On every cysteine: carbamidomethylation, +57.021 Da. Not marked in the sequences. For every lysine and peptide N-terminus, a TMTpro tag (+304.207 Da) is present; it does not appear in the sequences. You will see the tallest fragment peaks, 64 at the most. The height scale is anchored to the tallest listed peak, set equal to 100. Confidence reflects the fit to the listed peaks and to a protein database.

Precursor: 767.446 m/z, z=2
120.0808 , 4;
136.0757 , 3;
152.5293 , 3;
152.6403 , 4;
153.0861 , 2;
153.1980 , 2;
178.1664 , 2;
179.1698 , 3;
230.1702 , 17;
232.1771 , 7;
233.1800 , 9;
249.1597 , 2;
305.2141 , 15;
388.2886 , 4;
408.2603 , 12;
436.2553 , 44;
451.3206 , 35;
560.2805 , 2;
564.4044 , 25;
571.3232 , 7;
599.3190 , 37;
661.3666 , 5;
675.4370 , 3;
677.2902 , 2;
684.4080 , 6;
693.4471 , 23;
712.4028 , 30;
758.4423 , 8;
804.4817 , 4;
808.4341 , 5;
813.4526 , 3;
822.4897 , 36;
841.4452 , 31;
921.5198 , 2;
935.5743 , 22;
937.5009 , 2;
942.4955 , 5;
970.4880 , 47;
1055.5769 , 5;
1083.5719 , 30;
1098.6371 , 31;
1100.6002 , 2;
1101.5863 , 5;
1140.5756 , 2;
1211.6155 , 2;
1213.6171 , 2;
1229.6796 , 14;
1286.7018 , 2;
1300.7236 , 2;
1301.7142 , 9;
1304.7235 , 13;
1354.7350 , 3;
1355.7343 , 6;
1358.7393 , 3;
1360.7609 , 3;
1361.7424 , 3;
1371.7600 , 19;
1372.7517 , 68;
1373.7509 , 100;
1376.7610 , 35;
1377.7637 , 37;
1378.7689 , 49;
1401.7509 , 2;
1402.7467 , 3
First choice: MYIEELK [0.99]
Formula: C58[13C]14H118N10[15N]4O19S
Theoretical neutral mass: 1532.8769 Da
Species: Mus musculus
Observed mass: 1532.877 Da
Peak annotations: y1 at 451.3206; y2 at 564.4044; y3 at 693.4471; y4 at 822.4897; y5 at 935.5743; y6 at 1098.6371; b1 at 436.2553; b2 at 599.3190; b3 at 712.4028; b4 at 841.4452; b5 at 970.4880; b6 at 1083.5719; y3-H2O at 675.4370; y4-H2O at 804.4817; a1 at 408.2603; a2 at 571.3232; a3 at 684.4080; a4 at 813.4526; a5 at 942.4955; a6 at 1055.5769; precursor-H2O²⁺ at 758.4423; immonium Y at 136.0757; tag ion at 305.2141

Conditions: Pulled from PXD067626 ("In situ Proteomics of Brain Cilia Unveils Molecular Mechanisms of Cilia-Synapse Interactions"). The sample was prepared from Mus musculus. Sample details: extract: streptavidin-enriched biotinylated proteins; fraction: fraction 5. The peptides come from proteins digested with trypsin. Ions fragmented via HCD.